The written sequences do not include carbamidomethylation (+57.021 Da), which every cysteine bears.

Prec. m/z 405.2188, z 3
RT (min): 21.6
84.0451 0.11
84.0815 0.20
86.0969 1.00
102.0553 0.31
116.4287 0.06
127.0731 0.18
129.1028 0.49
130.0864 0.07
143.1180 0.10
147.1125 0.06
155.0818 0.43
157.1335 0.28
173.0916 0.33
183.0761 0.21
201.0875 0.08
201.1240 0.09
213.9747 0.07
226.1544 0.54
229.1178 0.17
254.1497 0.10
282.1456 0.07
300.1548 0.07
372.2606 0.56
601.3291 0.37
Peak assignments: y1 +K 147.1125, y3 +PK 372.2606, y6 +GGD 601.3291, b2 +EA 201.0875, b3 +V 300.1548, y1-H2O 129.1028, y1-NH3 130.0864, b2-H2O 183.0761, b3-H2O 282.1456, a1 102.0553, a2 173.0916, int VE-CO 201.1240, int PK 226.1544, int VE 229.1178, Imm-E-H2O 84.0451, Imm-K-NH3 84.0815, Imm-L/I 86.0969
First choice: EAVEALGGDPKK (90%)
PTMs: none; Theoretical neutral mass: 1212.6350 Da; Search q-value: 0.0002; Observed mass: 1212.635 Da; Residues whose order the peaks leave open: E1-A2, E4-L6, G7-D9, P10-K11

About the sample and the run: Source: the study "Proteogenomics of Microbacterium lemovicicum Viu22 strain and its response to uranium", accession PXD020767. The sample comes from Microbacterium sp. LEw-1055. Proteins separated by SDS-PAGE, bands sliced and digested with trypsin; peptides analysed by nanoLC-MS/MS on a Q Exactive HF with a 180-min gradient. The sample: strain: Viu22. Proteins were cut into peptides with trypsin. MS instrument: Q Exactive HF.